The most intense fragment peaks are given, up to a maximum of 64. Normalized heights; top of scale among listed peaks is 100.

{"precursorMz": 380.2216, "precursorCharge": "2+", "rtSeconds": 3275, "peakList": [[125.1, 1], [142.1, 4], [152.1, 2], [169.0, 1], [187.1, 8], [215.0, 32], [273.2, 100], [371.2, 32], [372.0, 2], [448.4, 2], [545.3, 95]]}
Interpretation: LTPSVSR (confidence 0.45); ITPSVSR (confidence 0.45)
Fragment assignments for the first candidate:
y5²⁺	273.2
y5	545.3
prec-H2O²⁺	371.2
b2	215.0
a2	187.1

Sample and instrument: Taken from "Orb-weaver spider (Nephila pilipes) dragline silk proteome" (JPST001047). The sample material stems from Nephila pilipes. Digested with trypsin. The mass spectrometer was LTQ Orbitrap. Low-resolution MS/MS; allow 0.5 m/z on fragment masses.